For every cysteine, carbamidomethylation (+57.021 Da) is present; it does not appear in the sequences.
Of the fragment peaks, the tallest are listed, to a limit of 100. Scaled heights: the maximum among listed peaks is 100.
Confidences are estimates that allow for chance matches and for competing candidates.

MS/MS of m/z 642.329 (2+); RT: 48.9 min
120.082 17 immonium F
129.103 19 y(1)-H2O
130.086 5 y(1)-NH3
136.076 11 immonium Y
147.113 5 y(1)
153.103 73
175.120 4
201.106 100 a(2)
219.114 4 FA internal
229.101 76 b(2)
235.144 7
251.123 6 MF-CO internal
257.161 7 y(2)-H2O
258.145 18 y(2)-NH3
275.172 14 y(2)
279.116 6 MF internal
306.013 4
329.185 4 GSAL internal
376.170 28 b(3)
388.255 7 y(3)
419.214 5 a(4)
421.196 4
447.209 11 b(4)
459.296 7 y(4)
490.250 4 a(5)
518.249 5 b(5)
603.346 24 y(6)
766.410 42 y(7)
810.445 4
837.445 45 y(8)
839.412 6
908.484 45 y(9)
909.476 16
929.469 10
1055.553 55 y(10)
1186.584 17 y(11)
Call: PMFAAYGSALQK
Est. probability: 99%
Modifications: none
Formula: C59H90N14O16S
Intensity explained: 82%
Bond coverage: 10 of 11
Species: Brucella abortus
Measured neutral mass: 1282.643 Da

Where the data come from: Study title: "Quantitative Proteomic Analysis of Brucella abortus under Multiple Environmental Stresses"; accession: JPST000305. Organism(s): Brucella abortus. Recorded for this sample: strain: 104-M; material: cells. Proteolytic enzyme: trypsin. Measured on Q Exactive.